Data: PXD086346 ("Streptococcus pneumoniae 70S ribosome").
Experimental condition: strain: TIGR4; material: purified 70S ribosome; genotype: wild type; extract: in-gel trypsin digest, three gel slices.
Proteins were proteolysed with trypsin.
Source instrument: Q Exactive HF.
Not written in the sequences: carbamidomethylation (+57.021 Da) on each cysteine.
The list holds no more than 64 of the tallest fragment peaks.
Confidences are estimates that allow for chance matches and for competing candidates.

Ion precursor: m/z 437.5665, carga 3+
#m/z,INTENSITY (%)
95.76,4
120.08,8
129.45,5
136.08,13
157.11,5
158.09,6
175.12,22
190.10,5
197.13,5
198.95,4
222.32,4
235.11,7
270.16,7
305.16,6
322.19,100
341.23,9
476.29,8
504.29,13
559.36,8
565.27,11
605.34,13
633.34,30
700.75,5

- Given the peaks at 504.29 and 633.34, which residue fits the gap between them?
  The residue matching the gap of 129.05 is glutamate (E), residue mass 129.04.

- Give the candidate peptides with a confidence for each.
    RLAYEIQDFR (prob. 99%)

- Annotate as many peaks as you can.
  120.08 is imm F, 136.08 is imm Y, 157.11 is y1-H2O, 158.09 is y1-NH3, 175.12 is y1, 235.11 is internal-AY, 305.16 is y2-NH3, 322.19 is y2, 341.23 is b3, 504.29 is b4, 565.27 is y4, 605.34 is a5, 633.34 is b5

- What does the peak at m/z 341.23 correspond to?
  The peak at m/z 341.23 is b3: the first 3 residues (RLA), charge 1+.

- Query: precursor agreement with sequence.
  Computed m/z 437.5666, giving -0.2 ppm error.

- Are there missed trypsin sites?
  n = 1; after R1.

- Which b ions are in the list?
  b3, b4 and b5.